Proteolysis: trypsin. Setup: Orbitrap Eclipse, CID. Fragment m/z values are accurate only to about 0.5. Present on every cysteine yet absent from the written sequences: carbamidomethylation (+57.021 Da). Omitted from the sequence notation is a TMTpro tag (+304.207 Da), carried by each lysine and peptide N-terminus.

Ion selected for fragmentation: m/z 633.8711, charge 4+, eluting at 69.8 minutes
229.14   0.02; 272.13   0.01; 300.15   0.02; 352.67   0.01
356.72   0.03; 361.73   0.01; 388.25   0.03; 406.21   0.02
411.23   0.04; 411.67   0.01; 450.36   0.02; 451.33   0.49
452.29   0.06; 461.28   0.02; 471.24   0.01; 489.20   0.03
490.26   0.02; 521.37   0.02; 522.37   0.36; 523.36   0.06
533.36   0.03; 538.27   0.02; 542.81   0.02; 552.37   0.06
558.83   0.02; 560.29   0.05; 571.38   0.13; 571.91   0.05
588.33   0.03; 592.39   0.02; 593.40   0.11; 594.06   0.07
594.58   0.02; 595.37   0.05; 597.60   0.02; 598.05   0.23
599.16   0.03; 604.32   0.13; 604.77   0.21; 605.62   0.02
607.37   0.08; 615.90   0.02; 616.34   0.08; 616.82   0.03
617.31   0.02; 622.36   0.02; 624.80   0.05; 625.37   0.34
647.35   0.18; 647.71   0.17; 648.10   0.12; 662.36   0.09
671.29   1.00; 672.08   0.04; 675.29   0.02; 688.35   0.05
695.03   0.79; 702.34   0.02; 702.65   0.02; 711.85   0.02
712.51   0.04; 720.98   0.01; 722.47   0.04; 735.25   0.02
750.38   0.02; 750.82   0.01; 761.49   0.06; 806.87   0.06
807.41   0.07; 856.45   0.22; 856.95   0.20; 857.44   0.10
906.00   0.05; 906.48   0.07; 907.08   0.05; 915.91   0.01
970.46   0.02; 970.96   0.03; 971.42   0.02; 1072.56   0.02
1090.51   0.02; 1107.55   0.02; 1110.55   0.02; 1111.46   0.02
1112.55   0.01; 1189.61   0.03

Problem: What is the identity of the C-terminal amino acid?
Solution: It is lysine (K).

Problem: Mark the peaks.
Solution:
* 451.33 = y1 +K
* 522.37 = y2 +A
* 593.40 = y3 +A
* 722.47 = y4 +E
* 411.23 = y5²⁺ +V
* 806.87 = b13²⁺
* 856.95 = b14²⁺ +V
* 906.00 = b15²⁺ +V
* 970.46 = b16²⁺ +E
* 452.29 = y1 iso1
* 523.36 = y2 iso1

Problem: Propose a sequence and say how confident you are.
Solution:
1. AVVQPGGSVRDELVVEAAK (prob. 99%)

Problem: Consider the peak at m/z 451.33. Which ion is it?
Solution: That's y1 at m/z 451.33, in other words the last residue (K), charge 1+.

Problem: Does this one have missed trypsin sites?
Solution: Yes: after R10 (1 in all).

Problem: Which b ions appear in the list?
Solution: b13, b14, b15 and b16.

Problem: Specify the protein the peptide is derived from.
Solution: Bifunctional purine biosynthesis protein PurH (purH, A0A291QEP5), residues 486 to 504.